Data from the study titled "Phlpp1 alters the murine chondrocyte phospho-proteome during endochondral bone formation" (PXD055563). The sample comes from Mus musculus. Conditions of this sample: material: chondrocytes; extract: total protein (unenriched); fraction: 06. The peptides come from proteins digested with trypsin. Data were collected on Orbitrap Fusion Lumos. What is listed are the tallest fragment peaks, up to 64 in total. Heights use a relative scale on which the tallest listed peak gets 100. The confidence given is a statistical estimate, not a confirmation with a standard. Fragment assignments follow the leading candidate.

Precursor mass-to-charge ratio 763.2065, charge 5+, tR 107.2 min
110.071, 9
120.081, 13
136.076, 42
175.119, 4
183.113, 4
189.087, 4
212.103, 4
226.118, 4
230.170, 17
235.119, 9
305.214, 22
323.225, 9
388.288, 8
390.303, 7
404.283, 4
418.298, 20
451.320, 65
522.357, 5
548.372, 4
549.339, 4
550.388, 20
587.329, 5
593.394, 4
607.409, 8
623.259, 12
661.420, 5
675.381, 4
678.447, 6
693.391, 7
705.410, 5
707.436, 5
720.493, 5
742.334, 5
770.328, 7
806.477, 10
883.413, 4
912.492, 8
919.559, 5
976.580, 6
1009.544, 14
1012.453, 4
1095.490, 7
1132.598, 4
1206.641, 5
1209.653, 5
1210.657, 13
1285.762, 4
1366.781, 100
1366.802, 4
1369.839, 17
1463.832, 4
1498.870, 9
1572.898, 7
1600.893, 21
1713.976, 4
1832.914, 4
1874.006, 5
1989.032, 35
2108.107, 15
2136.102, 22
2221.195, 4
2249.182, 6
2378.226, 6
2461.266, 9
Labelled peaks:
451.320  y(1)
550.388  y(2)
678.447  y(3)
912.492  y(12)(2+)
418.298  b(1)
705.410  b(4)
1366.781  b(7)
1463.832  b(8)
1600.893  b(9)
1713.976  b(10)
1874.006  b(11)
1989.032  b(12)
2136.102  b(13)
2249.182  b(14)
2378.226  b(15)
661.420  y(3)-NH3
675.381  b(7)-NH3(2+)
2461.266  b(16)-H2O
390.303  a(1)
1572.898  a(9)
2108.107  a(13)
2221.195  a(14)
235.119  int(PH)
623.259  int(PHLC(cam)D)
770.328  int(PHLC(cam)DF)
110.071  imm. H
120.081  imm. F
136.076  imm. Y
305.214  whole tag
Best hit: (tmtpro)-LATDK(tmtpro)NDPHLC(cam)DFIETYYLSEQVK(tmtpro)
Probability correct: 0.99
Other candidates: none in contention
Modifications: a TMTpro tag on the N-terminus, a TMTpro tag on K5, carbamidomethylation on C11 and a TMTpro tag on K24
Formula: C153[13C]21H270N34[15N]6O52S
Calculated mass: 3810.9960 Da
Mass error: +0.0 ppm
Backbone bonds with an ion: 14 of 23
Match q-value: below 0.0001
Source protein: Ferritin heavy chain (Fth1, P09528)
Location: 121-144
Measured neutral mass: 3810.996 Da
Order not fixed by the main ion series: A2-D4, K5-D7, T16-E21